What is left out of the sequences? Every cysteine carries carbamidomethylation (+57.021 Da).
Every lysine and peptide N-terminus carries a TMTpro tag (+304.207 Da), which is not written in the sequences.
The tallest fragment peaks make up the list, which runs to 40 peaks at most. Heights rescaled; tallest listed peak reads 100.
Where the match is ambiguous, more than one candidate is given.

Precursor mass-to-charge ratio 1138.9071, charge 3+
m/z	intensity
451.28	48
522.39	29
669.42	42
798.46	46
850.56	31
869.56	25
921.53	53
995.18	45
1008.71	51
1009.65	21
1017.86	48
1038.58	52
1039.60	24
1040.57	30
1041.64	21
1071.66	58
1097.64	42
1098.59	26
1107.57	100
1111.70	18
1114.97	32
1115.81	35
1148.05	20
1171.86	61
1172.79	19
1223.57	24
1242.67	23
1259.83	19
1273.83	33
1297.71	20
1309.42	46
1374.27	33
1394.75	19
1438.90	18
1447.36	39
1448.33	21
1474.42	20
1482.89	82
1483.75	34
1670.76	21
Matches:
* LTEMAASSQGNFEGNFESLDLAEFAK, secure
Mods: only the fixed ones
Mass error: +1.4 ppm
Source protein: FUN14 domain-containing protein 2 (FUNDC2, Q9BWH2)
Organism: Homo sapiens
Observed mass: 3413.699 Da
Residues whose order the peaks leave open: L1-A5, A6-Q9, G10-N11, F12-E13, G14-F16, S18-L19, D20-L21
Matched peaks:
451.28	y1
522.39	y2
669.42	y3
798.46	y4
850.56	b5
869.56	y5
921.53	b6 or b15++
995.18	b16++
1097.64	y7
1098.59	y7 13C
1223.57	b9
1273.83	b21++
1297.71	y9
1309.42	b22++
1394.75	b11
1447.36	b24++
1482.89	b25++
1670.76	b13

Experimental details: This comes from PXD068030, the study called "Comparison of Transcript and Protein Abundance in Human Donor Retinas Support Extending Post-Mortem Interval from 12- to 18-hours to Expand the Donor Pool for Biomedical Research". Organism: Homo sapiens. Sample conditions: material: retina (macular punch inferior to fovea); mixed in multiplex: post-mortem interval 12 h and 18 h, 7 donors; fraction: high pH fraction 27% acetonitrile. The protease used was trypsin. Precursors were fragmented using CID; instrument: Orbitrap Eclipse. Fragment m/z values are accurate only to about 0.5.